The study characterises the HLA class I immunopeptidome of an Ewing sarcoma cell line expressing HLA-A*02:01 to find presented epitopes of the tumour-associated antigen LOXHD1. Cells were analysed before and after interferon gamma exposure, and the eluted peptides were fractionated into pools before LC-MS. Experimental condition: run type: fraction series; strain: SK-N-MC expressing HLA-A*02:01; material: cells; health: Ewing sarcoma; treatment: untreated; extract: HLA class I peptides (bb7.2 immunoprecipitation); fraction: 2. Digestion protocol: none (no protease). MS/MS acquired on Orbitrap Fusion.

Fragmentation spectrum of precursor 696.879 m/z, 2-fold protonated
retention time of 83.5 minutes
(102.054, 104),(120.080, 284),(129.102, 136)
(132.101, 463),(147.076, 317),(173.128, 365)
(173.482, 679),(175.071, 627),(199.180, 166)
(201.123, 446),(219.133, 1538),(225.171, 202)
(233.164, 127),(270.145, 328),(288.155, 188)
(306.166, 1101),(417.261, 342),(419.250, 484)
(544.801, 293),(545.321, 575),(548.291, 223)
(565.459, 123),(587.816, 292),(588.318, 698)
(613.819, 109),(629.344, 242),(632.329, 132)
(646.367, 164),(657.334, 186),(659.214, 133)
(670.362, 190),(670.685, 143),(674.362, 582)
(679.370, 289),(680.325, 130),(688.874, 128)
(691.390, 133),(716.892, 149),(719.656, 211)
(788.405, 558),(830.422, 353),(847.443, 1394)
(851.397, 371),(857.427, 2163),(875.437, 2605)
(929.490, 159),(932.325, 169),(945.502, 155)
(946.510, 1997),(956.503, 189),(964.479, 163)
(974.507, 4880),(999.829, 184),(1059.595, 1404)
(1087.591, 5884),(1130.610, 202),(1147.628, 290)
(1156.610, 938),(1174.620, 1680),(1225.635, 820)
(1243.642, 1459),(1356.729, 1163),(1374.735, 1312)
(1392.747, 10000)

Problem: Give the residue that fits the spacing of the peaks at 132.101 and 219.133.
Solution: Delta = 87.032; match: serine (S) (residue mass 87.032).

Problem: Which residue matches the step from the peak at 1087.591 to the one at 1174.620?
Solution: The observed gap, 87.029, agrees with the residue mass of serine (S), 87.032.

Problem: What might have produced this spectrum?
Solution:
#1 RLFQENSVLSSL: 0.99

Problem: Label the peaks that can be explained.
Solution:
- 102.054: E immonium
- 120.080: F immonium
- 132.101: y1
- 147.076: int(SS-CO)
- 175.071: int(SS)
- 201.123: y2-H2O
- 219.133: y2
- 288.155: y3-H2O
- 306.166: y3
- 417.261: b3
- 419.250: y4
- 545.321: b4
- 587.816: b10^2+
- 646.367: a5
- 657.334: b5-NH3
- 674.362: b5
- 788.405: b6
- 830.422: y8-H2O
- 847.443: a7
- 857.427: b7-H2O
- 875.437: b7
- 946.510: a8
- 956.503: b8-H2O
- 974.507: b8
- 1059.595: a9
- 1087.591: b9
- 1156.610: b10-H2O
- 1174.620: b10
- 1243.642: b11-H2O
- 1392.747: prec

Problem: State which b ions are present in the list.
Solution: b3, b4, b5, b6, b7, b8, b9 and b10.

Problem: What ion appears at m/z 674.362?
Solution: m/z 674.362 is assigned as b5, that is, the first 5 residues (RLFQE), charge 1+.